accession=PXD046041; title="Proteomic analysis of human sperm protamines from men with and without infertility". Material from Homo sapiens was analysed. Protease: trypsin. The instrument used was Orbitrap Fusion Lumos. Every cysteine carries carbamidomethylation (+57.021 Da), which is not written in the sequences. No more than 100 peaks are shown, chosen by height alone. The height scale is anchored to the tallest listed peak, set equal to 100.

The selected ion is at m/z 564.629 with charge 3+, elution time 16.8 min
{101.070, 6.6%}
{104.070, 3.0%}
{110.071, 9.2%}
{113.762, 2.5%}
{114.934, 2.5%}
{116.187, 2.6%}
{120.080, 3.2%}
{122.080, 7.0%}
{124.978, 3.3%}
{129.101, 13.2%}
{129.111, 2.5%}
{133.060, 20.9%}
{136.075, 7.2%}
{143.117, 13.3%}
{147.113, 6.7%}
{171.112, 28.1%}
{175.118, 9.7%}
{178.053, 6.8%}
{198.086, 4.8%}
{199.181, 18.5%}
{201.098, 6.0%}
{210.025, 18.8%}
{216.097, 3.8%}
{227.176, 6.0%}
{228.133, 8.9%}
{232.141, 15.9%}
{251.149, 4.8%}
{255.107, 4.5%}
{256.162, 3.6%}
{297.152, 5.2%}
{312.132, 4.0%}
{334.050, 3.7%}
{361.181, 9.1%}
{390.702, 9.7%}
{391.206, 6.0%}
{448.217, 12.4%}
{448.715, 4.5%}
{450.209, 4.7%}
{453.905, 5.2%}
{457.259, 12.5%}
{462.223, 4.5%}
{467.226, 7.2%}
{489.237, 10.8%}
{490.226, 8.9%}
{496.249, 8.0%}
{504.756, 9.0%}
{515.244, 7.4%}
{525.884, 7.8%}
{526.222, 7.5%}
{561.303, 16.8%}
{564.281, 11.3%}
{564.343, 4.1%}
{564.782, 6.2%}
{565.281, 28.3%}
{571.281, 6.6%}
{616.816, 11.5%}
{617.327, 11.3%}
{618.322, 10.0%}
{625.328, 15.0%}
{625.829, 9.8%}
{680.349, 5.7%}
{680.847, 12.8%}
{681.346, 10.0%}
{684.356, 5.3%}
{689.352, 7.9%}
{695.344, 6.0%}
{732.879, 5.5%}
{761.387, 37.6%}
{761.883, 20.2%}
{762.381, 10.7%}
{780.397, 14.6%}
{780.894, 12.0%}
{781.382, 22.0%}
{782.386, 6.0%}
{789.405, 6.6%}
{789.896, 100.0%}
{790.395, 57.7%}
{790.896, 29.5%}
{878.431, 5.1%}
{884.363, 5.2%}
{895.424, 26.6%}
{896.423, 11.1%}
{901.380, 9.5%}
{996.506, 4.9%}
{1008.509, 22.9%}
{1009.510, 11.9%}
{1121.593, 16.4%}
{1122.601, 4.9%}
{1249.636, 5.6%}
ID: LGQNGTAITFINNNSK
P(correct): 85%
Competing matches: LGQNGTIATFINNNSK, 5%
Cleavages seen: 6 of 15; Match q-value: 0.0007; Protein match: Probable ATP-dependent RNA helicase DDX59 (DDX59, Q5T1V6); Precursor neutral mass: 1690.865 Da; Residues whose order the peaks leave open: Q3-T6, A7-F10, I11-N12, N13-S15
Interpreted peaks for the first candidate: 101.070 -> imm Q; 120.080 -> imm F; 129.101 -> y1-H2O; 143.117 -> a2; 147.113 -> y1; 171.112 -> b2; 462.223 -> y4; 561.303 -> y10(2+); 571.281 -> b6; 689.352 -> y6; 761.387 -> y14(2+); 761.883 -> y14(2+) 13C; 762.381 -> y14(2+) 13C2; 781.382 -> y15-NH3(2+); 789.896 -> y15(2+); 790.395 -> y15(2+) 13C; 790.896 -> y15(2+) 13C2; 1121.593 -> y10; 1122.601 -> y10 13C